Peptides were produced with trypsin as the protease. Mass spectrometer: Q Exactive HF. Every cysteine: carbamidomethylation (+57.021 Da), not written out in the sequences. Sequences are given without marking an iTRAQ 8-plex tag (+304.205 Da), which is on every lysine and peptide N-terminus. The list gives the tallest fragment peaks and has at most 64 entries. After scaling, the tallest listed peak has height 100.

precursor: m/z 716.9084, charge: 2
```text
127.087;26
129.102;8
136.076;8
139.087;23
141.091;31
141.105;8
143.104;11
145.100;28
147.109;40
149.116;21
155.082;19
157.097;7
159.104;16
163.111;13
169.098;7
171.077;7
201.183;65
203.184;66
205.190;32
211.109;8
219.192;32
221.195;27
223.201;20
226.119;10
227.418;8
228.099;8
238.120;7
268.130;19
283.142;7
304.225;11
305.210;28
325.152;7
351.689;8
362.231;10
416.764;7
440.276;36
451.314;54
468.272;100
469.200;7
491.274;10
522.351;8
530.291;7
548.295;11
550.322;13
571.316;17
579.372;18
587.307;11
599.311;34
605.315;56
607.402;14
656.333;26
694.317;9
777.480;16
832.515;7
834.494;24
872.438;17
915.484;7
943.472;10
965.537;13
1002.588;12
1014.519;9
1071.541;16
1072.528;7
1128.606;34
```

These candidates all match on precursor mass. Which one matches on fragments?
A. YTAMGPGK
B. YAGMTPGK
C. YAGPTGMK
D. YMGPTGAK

Chosen: D (YMGPTGAK). b and y ions matched in the spectrum: 3 for A, 3 for B, 3 for C and 9 for D.

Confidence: 99%
Annotated peaks:
y1 451.314
y2 522.351
y3 579.372
y5 777.480
y6 834.494
y7 965.537
b1 468.272
b2 599.311
b3 656.333
a1 440.276
a2 571.316
Imm-Y 136.076
tag ion 305.210